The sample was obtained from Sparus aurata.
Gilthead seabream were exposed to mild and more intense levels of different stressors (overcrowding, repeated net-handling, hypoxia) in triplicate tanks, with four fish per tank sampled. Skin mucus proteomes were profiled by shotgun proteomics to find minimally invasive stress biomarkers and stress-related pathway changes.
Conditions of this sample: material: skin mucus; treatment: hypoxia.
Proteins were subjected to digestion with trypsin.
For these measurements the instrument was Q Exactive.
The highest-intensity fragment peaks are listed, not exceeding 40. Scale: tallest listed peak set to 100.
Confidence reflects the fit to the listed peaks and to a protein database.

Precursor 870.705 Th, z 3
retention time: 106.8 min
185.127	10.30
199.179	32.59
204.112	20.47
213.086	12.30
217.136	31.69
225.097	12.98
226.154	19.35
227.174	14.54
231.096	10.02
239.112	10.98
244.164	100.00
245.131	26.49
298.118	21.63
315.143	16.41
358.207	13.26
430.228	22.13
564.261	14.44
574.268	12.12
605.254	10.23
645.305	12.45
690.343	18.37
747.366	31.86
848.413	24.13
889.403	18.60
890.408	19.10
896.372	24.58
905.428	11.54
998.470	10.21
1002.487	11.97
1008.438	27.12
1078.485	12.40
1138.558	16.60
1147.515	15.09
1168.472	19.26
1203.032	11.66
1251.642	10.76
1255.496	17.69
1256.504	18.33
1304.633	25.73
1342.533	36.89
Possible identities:
1. MLFTSNSDIC(cam)VSSC(cam)C(cam)TGPYGEPK, probability 99%
Monoisotopic mass: 2609.0906 Da
Cleavages seen: 11 of 22
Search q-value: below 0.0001
Precursor neutral mass: 2609.093 Da
Residues whose order the peaks leave open: M1-L2, F3-D8, I9-V11, P18-Y19, G20-E21, P22-K23
Assignments:
185.127	10.30 [unassigned]
199.179	32.59 [unassigned]
204.112	20.47 [unassigned]
213.086	12.30 [unassigned]
217.136	31.69 [a2]
225.097	12.98 [unassigned]
226.154	19.35 [y2-H2O]
227.174	14.54 [unassigned]
231.096	10.02 [unassigned]
239.112	10.98 [unassigned]
244.164	100.00 [y2]
245.131	26.49 [b2]
298.118	21.63 [unassigned]
315.143	16.41 [unassigned]
358.207	13.26 [unassigned]
430.228	22.13 [y4]
564.261	14.44 [unassigned]
574.268	12.12 [unassigned]
605.254	10.23 [unassigned]
645.305	12.45 [unassigned]
690.343	18.37 [y6]
747.366	31.86 [y7]
848.413	24.13 [y8]
889.403	18.60 [unassigned]
890.408	19.10 [unassigned]
896.372	24.58 [b8]
905.428	11.54 [unassigned]
998.470	10.21 [unassigned]
1002.487	11.97 [unassigned]
1008.438	27.12 [y9]
1078.485	12.40 [unassigned]
1138.558	16.60 [unassigned]
1147.515	15.09 [unassigned]
1168.472	19.26 [y10]
1203.032	11.66 [unassigned]
1251.642	10.76 [unassigned]
1255.496	17.69 [y11]
1256.504	18.33 [y11 isotope]
1304.633	25.73 [unassigned]
1342.533	36.89 [y12]